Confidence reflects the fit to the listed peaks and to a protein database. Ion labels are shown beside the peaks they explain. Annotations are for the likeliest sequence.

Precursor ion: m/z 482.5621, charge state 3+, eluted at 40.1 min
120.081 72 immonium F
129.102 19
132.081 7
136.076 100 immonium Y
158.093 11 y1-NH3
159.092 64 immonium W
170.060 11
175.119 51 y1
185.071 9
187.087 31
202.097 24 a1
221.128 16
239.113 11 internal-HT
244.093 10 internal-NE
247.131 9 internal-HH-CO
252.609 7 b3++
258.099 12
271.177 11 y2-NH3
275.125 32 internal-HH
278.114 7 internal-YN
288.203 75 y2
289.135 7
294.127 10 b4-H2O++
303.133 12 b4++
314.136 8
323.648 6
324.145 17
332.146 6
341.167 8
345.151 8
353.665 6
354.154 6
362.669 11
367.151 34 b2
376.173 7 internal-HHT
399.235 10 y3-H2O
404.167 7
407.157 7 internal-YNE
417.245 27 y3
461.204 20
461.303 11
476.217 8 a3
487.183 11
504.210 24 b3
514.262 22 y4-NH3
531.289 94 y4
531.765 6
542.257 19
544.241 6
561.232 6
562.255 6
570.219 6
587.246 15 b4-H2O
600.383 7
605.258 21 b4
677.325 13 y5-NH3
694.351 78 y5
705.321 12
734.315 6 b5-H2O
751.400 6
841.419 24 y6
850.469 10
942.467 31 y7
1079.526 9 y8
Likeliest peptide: [+43.0058]-WHHTFYNELR
Assignment confidence: 99%
Lower-ranked matches: none in contention
Modified residues: carbamylation on the N-terminus
Elemental formula: C67H88N20O17
Theoretical neutral mass: 1444.6636 Da
Error: +0.6 ppm
Bonds covered: 8 of 9
Neutral mass: 1444.664 Da
Stretches of unproven order: W1-H2

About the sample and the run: Sample species: Homo sapiens. The sample: clinical group: histologically normal; time: adult; material: natural killer cells; extract: basic reversed-phase peptide fractionation; method: basic reversed-phase fractionation, LTQ Orbitrap Elite; fraction: 21. Spectra were acquired by HCD fragmentation.